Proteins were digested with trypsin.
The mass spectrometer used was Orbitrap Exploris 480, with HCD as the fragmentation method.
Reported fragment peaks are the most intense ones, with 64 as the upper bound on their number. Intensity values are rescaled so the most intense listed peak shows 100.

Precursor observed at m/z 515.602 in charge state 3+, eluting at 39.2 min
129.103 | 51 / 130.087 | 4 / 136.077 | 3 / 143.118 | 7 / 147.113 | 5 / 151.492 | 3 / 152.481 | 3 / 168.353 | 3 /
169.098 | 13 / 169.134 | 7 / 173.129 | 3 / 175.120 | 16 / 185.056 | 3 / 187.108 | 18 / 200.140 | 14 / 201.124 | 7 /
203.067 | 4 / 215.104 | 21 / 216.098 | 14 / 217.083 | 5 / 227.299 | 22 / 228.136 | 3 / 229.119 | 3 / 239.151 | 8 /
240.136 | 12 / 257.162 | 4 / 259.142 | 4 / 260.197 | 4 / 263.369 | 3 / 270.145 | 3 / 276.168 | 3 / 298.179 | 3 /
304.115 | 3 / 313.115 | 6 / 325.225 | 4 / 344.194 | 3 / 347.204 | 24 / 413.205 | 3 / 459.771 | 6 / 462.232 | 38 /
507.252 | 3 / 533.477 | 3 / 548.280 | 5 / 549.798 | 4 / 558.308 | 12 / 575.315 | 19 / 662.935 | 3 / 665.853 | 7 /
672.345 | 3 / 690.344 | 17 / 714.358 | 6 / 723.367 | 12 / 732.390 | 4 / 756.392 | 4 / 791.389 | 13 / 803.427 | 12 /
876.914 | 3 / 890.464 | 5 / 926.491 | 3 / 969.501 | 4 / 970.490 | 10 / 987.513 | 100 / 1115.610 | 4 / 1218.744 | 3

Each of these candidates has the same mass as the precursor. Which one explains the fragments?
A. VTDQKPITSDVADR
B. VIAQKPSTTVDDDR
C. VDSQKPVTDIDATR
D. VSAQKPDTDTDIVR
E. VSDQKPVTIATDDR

Answer: C
Compare the matched b and y ions: 3 for A, 2 for B, 15 for C, 3 for D and 9 for E.

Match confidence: secure
Assigned peaks:
- 173.13: internal VT-CO
- 175.12: y1
- 185.06: internal DS-H2O
- 187.11: a2
- 201.12: internal VT
- 203.07: internal DS
- 215.10: b2
- 216.10: internal SQ
- 217.08: internal TD
- 229.12: internal DI
- 257.16: internal QK
- 259.14: y2-NH3
- 276.17: y2
- 298.18: internal PVT
- 325.23: internal KPV
- 344.19: internal SQK
- 347.20: y3
- 413.21: internal PVTD
- 462.23: y4
- 549.80: y10-NH3++
- 558.31: y10++
- 575.32: y5
- 665.85: y12++
- 690.34: y6
- 714.36: y13-H2O++
- 723.37: y13++
- 791.39: y7
- 890.46: y8
- 969.50: y9-H2O
- 970.49: b9
- 987.51: y9
- 1115.61: y10